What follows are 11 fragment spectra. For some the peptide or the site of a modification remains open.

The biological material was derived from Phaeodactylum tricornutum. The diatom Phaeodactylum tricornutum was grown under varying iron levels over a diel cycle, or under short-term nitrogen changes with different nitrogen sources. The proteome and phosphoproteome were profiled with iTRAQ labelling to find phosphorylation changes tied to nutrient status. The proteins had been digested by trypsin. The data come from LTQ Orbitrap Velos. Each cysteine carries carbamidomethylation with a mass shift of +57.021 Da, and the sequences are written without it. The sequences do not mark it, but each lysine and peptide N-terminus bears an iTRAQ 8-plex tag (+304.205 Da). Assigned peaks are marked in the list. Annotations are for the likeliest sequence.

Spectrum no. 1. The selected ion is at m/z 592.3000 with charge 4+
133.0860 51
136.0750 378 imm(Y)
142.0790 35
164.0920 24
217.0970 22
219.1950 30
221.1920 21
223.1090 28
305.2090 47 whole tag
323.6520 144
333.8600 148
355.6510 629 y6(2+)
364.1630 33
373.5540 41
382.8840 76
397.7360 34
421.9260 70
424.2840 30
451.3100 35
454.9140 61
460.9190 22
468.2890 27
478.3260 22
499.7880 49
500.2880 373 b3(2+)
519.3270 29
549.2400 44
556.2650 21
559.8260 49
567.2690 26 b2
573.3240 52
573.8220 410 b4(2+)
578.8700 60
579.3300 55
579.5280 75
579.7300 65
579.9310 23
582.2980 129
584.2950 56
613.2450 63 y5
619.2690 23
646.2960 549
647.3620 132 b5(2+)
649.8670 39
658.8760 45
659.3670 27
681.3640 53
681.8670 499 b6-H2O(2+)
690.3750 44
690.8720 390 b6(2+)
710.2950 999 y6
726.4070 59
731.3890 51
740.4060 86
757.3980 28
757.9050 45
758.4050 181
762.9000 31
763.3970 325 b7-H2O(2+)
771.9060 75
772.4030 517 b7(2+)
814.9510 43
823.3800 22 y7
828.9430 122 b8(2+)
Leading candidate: M(ox)DKFFSYIPGMM(diox)SR, probability 60% / M(ox)DKFFSYIPGM(diox)MSR, probability 30%
Observed mass: 2365.171 Da

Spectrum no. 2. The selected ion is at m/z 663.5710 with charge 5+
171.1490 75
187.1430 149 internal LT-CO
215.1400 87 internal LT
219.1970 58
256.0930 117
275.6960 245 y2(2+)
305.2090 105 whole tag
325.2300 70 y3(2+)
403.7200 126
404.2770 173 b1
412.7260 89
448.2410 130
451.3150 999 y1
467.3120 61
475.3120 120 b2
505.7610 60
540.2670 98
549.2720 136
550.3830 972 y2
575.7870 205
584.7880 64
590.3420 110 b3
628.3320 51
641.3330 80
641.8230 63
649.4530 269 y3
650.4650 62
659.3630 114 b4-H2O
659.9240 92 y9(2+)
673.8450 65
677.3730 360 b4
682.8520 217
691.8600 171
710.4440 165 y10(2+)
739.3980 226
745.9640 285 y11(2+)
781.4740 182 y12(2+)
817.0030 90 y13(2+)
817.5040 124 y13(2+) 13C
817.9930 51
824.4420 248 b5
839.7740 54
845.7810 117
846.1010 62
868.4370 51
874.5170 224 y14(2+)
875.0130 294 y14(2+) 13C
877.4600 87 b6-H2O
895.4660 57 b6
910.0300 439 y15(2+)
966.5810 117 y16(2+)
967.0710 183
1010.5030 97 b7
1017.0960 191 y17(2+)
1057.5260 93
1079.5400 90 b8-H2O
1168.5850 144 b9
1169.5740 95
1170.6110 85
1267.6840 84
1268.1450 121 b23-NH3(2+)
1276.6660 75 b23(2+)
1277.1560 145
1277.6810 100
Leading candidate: VADSFADSALTIADAAATLRGETIVVK, probability 99%
Modifications: only the fixed ones | Elemental formula: C132[13C]14H245N37[15N]2O47 | Share of listed intensity explained: 68% | Bonds covered: 21 of 26 | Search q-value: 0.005 | Observed mass: 3312.819 Da | Peptide ends: one end was not made by the enzyme

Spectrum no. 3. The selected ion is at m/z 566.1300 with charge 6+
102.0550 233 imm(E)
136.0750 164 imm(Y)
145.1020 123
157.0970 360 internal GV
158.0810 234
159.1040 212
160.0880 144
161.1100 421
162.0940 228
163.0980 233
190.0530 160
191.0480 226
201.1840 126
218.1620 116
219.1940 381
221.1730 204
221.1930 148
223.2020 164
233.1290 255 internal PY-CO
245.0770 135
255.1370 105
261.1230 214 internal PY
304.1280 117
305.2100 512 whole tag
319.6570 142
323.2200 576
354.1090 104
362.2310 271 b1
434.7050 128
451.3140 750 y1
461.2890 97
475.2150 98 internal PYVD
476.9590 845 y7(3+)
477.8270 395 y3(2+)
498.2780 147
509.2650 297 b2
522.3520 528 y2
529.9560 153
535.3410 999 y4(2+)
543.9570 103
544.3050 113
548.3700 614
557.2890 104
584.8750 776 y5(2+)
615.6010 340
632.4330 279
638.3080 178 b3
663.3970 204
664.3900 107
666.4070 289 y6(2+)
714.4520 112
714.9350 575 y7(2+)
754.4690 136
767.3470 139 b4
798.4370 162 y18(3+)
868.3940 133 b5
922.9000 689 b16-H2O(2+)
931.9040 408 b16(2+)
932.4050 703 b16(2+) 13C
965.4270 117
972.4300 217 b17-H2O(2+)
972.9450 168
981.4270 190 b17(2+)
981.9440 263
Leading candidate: GM(ox)EETEGTNAAHGEAGVPYVDKAK as its M+2 isotope, probability 90% / GM(ox)EETEGTN(deam)AAHGEAGVPYVDKAK as its M+1 isotope, probability 5%
Modifications: oxidation on M2 | Elemental formula: C124[13C]21H233N38[15N]3O49S | Share of listed intensity explained: 58% | Bonds covered: 14 of 23 | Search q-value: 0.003 | Observed mass: 3390.736 Da (M+2 peak)

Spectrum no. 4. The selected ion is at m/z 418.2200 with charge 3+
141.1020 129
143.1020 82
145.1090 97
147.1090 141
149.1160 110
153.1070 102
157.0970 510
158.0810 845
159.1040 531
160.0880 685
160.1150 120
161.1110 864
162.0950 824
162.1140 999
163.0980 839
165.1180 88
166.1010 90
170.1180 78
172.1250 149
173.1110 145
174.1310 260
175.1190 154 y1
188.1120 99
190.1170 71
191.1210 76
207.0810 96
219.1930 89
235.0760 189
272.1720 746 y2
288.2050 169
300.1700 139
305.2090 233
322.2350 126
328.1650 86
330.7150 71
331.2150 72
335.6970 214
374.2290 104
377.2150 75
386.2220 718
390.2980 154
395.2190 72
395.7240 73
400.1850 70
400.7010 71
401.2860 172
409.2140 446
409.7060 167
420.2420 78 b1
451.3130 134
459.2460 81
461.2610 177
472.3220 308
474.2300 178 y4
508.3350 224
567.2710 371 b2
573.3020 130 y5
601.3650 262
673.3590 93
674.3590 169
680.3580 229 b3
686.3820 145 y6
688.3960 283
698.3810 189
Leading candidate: N(deam)M(ox)LVSDPR, probability 65%
Observed mass: 1251.638 Da

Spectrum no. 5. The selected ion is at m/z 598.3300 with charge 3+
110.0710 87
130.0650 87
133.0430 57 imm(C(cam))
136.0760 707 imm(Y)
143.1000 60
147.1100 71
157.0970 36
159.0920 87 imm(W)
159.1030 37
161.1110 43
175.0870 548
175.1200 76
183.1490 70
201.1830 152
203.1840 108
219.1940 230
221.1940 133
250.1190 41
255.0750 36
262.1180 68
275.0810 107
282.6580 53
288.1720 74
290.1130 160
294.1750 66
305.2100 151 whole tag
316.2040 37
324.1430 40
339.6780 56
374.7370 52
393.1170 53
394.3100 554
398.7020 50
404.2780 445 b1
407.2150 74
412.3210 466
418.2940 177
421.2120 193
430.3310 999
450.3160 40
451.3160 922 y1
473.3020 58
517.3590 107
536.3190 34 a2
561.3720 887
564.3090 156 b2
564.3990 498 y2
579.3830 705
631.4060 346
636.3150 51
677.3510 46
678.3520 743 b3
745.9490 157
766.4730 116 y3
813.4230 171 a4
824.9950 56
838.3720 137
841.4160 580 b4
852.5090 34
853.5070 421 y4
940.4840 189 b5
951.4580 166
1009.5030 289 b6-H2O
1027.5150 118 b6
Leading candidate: VCNYVSW(ox)IK, probability 90%
Modifications: oxidation on W7 | Elemental formula: C68[13C]14H129N19[15N]2O21S | Share of listed intensity explained: 42% | Bonds covered: 8 of 8 | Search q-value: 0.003 | Observed mass: 1791.968 Da

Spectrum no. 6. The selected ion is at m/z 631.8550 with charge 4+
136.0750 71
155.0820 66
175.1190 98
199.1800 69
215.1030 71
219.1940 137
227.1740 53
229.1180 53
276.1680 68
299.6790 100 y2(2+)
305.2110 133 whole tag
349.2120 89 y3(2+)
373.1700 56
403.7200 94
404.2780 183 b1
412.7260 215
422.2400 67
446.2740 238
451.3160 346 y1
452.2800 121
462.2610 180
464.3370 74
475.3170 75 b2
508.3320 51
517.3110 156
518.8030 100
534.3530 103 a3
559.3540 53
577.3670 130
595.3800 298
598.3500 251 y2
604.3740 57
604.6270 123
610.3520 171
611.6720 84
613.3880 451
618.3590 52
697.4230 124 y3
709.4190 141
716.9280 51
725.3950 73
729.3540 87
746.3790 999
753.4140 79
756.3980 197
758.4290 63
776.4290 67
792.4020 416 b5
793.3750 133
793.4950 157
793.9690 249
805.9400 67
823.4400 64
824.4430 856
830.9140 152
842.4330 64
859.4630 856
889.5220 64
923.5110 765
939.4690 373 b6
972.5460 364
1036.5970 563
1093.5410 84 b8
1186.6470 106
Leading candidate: VASDN(deam)FPGPLGPVASLVM(ox)K, probability 85%
Modifications: deamidation on N5 and oxidation on M18 | Elemental formula: C100[13C]14H186N26[15N]2O33S | Share of listed intensity explained: 19% | Bonds covered: 8 of 18 | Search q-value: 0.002 | Observed mass: 2523.391 Da

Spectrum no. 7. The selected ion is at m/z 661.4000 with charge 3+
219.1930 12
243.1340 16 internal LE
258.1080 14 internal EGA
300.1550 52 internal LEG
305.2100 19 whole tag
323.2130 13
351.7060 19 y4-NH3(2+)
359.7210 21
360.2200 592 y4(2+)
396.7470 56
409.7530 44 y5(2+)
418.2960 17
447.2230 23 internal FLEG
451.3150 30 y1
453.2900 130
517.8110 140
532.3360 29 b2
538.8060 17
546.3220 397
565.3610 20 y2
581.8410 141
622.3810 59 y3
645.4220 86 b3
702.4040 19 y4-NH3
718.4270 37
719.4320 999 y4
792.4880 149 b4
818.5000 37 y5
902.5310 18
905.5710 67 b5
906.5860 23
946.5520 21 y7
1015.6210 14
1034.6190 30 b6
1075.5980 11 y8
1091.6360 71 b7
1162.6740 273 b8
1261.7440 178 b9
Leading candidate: NLLFLEGAVPGNK as its M+2 isotope, probability 99%
Modifications: only the fixed ones | Elemental formula: C77[13C]14H150N22[15N]2O24 | Share of listed intensity explained: 73% | Bonds covered: 11 of 12 | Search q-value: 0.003 | Observed mass: 1981.178 Da (M+2 peak)

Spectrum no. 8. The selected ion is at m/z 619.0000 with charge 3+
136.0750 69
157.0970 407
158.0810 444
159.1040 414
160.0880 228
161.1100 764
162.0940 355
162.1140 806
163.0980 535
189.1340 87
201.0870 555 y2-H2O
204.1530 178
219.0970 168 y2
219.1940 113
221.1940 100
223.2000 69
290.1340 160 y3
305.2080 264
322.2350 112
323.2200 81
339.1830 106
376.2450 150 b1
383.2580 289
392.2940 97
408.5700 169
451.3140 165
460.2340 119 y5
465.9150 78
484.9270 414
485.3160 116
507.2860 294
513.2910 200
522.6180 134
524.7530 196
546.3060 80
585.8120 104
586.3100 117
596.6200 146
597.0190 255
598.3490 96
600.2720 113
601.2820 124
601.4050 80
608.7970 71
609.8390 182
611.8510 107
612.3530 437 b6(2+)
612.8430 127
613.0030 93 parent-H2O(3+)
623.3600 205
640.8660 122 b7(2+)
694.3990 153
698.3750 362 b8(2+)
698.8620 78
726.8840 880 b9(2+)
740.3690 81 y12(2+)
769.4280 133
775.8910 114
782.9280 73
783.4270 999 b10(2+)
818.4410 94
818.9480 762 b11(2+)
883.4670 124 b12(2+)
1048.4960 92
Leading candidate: AGPM(ox)NKGDGIAEA, probability 95%
Modifications: oxidation on M4 | Elemental formula: C64[13C]14H131N21[15N]2O26S | Share of listed intensity explained: 34% | Bonds covered: 8 of 12 | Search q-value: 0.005 | Observed mass: 1853.978 Da | Peptide ends: one end was not made by the enzyme

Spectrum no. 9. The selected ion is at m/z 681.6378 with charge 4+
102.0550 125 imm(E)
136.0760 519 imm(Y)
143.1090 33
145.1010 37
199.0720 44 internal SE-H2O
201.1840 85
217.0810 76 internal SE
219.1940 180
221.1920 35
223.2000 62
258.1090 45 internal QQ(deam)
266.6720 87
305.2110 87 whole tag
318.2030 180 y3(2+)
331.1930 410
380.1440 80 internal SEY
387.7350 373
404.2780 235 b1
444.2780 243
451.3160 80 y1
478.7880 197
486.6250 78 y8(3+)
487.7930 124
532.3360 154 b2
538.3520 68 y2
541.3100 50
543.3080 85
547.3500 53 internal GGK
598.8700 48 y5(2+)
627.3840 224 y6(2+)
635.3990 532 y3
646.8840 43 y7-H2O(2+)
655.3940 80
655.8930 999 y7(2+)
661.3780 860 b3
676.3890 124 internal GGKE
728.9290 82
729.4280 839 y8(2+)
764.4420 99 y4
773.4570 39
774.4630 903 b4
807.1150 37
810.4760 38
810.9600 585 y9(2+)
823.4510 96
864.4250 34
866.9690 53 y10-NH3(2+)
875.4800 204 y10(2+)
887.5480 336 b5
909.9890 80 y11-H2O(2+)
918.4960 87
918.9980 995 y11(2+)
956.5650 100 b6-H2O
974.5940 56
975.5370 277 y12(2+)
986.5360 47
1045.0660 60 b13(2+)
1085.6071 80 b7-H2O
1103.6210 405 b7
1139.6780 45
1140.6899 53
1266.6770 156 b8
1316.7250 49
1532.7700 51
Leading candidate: VQQ(deam)LISEYFGGKEPSK, probability 99%
Modifications: deamidation on Q3 | Elemental formula: C103[13C]21H199N28[15N]3O36 | Share of listed intensity explained: 78% | Bonds covered: 15 of 15 | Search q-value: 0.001 | Observed mass: 2722.522 Da

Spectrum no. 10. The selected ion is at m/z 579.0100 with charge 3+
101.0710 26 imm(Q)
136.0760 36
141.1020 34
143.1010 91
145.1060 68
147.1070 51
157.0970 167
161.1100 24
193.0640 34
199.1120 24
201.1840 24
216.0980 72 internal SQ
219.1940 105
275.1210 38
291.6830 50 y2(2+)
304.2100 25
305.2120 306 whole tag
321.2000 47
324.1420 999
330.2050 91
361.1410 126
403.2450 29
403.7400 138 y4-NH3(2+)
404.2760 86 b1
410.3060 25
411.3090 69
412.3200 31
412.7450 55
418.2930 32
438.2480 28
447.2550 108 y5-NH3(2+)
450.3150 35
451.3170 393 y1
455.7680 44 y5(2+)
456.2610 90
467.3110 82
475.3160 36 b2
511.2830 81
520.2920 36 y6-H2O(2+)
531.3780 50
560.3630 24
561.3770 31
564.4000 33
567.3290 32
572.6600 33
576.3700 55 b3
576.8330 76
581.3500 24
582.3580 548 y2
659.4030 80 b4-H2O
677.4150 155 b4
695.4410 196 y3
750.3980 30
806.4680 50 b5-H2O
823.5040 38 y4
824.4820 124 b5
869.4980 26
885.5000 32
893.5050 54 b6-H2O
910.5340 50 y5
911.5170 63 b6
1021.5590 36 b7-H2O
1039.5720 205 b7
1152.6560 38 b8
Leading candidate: VATTFSQLMK as its M+1 isotope, probability 99%
Modifications: only the fixed ones | Elemental formula: C64[13C]14H132N18[15N]2O21S | Share of listed intensity explained: 50% | Bonds covered: 9 of 9 | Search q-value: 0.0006 | Observed mass: 1734.008 Da (M+1 peak)

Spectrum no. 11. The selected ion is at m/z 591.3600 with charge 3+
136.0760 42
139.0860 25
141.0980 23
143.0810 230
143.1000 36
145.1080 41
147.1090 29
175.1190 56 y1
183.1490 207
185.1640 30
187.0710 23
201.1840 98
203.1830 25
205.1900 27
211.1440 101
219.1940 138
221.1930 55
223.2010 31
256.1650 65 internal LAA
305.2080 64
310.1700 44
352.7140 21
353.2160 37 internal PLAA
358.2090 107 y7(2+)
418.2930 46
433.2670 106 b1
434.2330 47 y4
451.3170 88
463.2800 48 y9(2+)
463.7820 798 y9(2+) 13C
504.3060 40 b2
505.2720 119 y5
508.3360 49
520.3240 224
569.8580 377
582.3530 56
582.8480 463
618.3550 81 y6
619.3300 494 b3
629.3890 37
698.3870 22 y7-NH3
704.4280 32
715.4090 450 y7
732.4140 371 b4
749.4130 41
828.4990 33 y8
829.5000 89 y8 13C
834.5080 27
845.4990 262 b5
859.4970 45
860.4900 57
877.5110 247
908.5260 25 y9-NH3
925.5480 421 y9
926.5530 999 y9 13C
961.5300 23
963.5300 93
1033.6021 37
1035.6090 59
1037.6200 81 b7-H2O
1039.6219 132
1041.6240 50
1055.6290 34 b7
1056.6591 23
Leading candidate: QADILPLPLAATSR as its M+2 isotope, probability 99%
Modifications: only the fixed ones | Elemental formula: C72[13C]7H136N21[15N]O23 | Share of listed intensity explained: 58% | Bonds covered: 11 of 13 | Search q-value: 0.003 | Observed mass: 1771.058 Da (M+2 peak)